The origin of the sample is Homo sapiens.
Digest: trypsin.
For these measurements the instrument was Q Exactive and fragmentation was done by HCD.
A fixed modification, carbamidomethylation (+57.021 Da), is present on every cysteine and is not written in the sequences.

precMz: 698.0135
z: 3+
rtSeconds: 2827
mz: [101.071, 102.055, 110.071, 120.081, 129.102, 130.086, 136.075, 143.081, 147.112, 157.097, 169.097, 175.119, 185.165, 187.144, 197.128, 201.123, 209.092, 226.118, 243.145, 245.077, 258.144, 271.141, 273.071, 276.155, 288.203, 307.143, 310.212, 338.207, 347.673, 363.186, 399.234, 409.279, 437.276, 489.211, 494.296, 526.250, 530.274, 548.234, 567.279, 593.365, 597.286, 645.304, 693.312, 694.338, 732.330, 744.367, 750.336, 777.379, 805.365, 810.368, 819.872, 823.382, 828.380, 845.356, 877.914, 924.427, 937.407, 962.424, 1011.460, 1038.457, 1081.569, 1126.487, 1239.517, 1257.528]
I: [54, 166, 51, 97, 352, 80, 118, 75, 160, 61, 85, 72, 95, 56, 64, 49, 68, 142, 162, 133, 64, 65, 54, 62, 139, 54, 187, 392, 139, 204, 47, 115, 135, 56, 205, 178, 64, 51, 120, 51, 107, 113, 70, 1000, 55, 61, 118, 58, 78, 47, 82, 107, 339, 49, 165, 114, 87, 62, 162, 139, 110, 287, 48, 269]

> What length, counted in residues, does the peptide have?
The peptide has 19 residues.

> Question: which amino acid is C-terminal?
That is lysine (K).

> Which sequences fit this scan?
[Gln->pyro-Glu]-QLIVGVNKMDSTEPAYSEK
Confidence: 99%

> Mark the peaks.
y1: 147.112
y2: 276.155
y3: 363.186
y4: 526.250
y5: 597.286
y6: 694.338
y6(2+): 347.673
y7: 823.382
y8: 924.427
y9: 1011.460
y10: 1126.487
y11: 1257.528
y12(2+): 693.312
y13(2+): 750.336
y15(2+): 828.380
y16(2+): 877.914
b3: 338.207
b4: 437.276
b5: 494.296
b6: 593.365
b10: 1081.569
y1-H2O: 129.102
y1-NH3: 130.086
y2-H2O: 258.144
y7-H2O: 805.365
y11-H2O: 1239.517
y15-NH3(2+): 819.872
a2: 197.128
a3: 310.212
a4: 409.279
int(VG): 157.097
int(PA): 169.097
int(NK): 243.145
int(GVN): 271.141
int(GVNK): 399.234
int(NKMD): 489.211
int(PAYSE): 548.234
imm. Q: 101.071
imm. E: 102.055
imm. Y: 136.075

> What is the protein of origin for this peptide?
Elongation factor 1-alpha 2 (EEF1A2, Q05639), residues 147 to 165.

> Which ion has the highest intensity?
Ion y6 is the peak at m/z 694.338: the last 6 residues (PAYSEK), charge 1+.

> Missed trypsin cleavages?
Total missed: 1 (after K8).

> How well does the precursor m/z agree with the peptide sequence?
The calculated m/z equals 698.0138; accordingly, the error equals -0.4 ppm.